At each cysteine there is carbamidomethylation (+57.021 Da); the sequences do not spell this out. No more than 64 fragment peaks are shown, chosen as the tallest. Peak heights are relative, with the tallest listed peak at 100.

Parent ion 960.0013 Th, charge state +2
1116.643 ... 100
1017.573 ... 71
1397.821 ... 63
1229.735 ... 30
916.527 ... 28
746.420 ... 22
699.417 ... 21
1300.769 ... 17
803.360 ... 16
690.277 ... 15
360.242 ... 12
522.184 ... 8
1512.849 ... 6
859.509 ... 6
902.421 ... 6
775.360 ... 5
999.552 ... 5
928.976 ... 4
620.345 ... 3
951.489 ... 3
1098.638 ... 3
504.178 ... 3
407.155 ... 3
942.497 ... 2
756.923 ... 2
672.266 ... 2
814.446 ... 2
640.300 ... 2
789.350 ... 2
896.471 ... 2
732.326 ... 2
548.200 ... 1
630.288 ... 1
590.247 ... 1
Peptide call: AGYDDPAIVTGIGTIDGKR (prob. 99%)
Modified residues: none
Calculated monoisotopic mass: 1917.9796 Da
Bond coverage: 11 of 18
Annotation:
1116.643 ... 100 <y11>
1017.573 ... 71 <y10>
1397.821 ... 63 <y14>
1229.735 ... 30 <y12>
916.527 ... 28 <y9>
746.420 ... 22 <y7>
699.417 ... 21 <y14(2+)>
1300.769 ... 17 <y13>
803.360 ... 16 <b8>
690.277 ... 15 <b7>
360.242 ... 12 <y3>
522.184 ... 8 <b5>
1512.849 ... 6 <y15>
859.509 ... 6 <y8>
902.421 ... 6 <b9>
775.360 ... 5 <?>
999.552 ... 5 <y10-18>
928.976 ... 4 <?>
620.345 ... 3 <?>
951.489 ... 3 <prec-17(2+)>
1098.638 ... 3 <y11-18>
504.178 ... 3 <b5-18>
407.155 ... 3 <b4>
942.497 ... 2 <?>
756.923 ... 2 <y15(2+)>
672.266 ... 2 <b7-18>
814.446 ... 2 <y16(2+)>
640.300 ... 2 <?>
789.350 ... 2 <?>
896.471 ... 2 <?>
732.326 ... 2 <?>
548.200 ... 1 <?>
630.288 ... 1 <?>
590.247 ... 1 <?>

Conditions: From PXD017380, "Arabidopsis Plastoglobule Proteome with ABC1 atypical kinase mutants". The sample analysed here came from Arabidopsis thaliana. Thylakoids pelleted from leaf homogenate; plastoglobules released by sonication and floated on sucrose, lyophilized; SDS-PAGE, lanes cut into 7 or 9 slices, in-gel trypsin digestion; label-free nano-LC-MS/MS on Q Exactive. Experimental condition: strain: Col-0; time: 2.5 weeks growth; medium: soil, 16 hour photoperiod. The protease here was trypsin. Instrument for these spectra: Q Exactive.